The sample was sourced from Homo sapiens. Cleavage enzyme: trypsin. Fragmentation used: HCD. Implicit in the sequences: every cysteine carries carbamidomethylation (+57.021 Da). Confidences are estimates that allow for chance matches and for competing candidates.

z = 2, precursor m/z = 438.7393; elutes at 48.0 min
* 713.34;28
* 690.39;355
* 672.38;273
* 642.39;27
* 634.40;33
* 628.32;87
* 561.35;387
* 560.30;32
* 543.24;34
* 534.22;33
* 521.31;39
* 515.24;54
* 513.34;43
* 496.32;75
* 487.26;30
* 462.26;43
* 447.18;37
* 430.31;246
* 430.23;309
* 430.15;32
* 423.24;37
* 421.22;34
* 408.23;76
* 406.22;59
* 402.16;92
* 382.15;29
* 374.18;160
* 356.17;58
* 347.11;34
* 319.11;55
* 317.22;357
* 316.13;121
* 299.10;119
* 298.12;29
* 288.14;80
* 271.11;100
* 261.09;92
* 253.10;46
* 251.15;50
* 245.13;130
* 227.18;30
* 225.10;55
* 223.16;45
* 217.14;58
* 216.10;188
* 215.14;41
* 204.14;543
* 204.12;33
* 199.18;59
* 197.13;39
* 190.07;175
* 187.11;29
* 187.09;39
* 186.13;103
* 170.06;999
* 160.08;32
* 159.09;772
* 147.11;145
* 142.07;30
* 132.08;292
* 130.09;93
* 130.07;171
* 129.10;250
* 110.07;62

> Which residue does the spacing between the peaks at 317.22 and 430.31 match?
The distance between the peaks is 113.09, which fits the residue mass of leucine or isoleucine (L/I), 113.08.

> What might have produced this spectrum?
WQ(deam)MLIGK
Probability correct: 99%

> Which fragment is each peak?
y1 at 147.11, y2 at 204.14, y3 at 317.22, y4 at 430.31, y5 at 561.35, y6 at 690.39, b2 at 316.13, b3 at 447.18, y1-18 at 129.10, y1-17 at 130.09, y2-18 at 186.13, y2-17 at 187.11, b2-18 at 298.12, b2-17 at 299.10, b3-17 at 430.15, b4-17 at 543.24, b6-17 at 713.34, a2 at 288.14, parent-17(2+) at 430.23, int LI-28 at 199.18, int ML-28 at 217.14, int LI at 227.18, int ML at 245.13, int Q(deam)M at 261.09, int Q(deam)ML at 374.18, int Q(deam)MLI at 487.26, Imm-W at 159.09

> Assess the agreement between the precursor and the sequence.
Theoretical m/z 438.7360; mass error +7.4 ppm.

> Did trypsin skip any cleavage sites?
No, none.